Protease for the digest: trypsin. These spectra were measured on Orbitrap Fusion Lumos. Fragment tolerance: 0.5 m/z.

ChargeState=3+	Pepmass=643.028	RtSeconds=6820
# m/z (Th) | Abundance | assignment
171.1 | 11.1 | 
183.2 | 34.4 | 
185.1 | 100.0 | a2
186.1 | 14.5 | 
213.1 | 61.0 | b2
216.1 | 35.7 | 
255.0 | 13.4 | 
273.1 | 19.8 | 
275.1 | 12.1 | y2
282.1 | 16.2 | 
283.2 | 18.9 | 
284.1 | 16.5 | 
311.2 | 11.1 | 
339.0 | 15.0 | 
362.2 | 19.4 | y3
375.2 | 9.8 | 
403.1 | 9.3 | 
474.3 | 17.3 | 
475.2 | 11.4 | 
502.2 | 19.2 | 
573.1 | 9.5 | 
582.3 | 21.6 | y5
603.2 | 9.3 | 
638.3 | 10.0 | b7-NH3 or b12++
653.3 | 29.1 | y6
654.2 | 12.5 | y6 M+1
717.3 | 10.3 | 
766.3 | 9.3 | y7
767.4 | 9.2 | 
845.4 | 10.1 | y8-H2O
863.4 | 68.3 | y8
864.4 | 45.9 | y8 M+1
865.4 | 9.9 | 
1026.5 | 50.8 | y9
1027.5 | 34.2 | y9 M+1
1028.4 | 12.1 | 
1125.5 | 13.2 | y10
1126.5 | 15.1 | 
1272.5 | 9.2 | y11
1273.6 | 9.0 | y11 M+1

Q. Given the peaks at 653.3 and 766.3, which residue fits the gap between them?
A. The separation is 113.0, consistent with leucine or isoleucine (L/I) at residue mass 113.1.

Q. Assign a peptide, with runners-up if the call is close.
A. LVAVGNTFVYPIAGYSKK (confident, 99%)

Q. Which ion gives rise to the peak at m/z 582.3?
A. The ion at m/z 582.3 is y5, corresponding to the last 5 residues (GYSKK), charge 1+.

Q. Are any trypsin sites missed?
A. 1, C-terminal to K17.

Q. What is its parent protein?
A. D-methionine-binding lipoprotein MetQ (metQ, Q8X8V9), residues 103 to 120.

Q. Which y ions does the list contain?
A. y2, y3, y5, y6, y7, y8, y9, y10 and y11.